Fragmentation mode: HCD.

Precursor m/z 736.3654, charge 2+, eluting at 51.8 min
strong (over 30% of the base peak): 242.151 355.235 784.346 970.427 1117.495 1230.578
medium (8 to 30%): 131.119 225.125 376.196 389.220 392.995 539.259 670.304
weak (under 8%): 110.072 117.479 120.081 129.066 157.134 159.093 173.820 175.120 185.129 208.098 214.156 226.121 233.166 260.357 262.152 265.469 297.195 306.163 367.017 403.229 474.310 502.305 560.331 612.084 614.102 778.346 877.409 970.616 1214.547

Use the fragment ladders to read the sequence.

For the precursor at m/z 736.3654 in charge state 2+, the neutral mass is 1470.716 Da.

y ladder, starting at 19.018 for water plus a proton, read from the C-terminus:
y1 175.120: +156.102 = R
y2 262.152: +87.032 = S
y3 376.196: +114.044 = N
y4 539.259: +163.063 = Y
y5 670.304: +131.045 = M
y6 784.346: +114.042 = N
y7 970.427: +186.081 = W
y8 1117.495: +147.068 = F
y9 1230.578: +113.083 = L/I
Going from the last y ion to the whole peptide (MH+): 241.15 = a gap that may be L/I + Q (this step gives no order)

We read the b series from the N-terminus, starting from a proton (1.007):
b2 242.151: +241.144 = a gap that may be L/I + Q (this step gives no order)
b3 355.235: +113.084 = L/I
b4 502.305: +147.070 = F

From these steps alone: [gap 241.144]LFWNMYNSR. L stands for leucine or isoleucine, which have the same mass.

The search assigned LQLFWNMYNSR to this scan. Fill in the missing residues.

241.144: LQ, 241.143 by calculation
Total: 1470.708 Da calculated, 1470.716 Da from the precursor.

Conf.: 99%
Labelled peaks:
* 120.081 = imm(F)
* 159.093 = imm(W)
* 175.120 = y1
* 214.156 = a2
* 225.125 = b2-NH3
* 242.151 = b2
* 262.152 = y2
* 355.235 = b3
* 376.196 = y3
* 389.220 = int QLF
* 474.310 = a4
* 502.305 = b4
* 539.259 = y4
* 670.304 = y5
* 784.346 = y6
* 970.427 = y7
* 1117.495 = y8
* 1230.578 = y9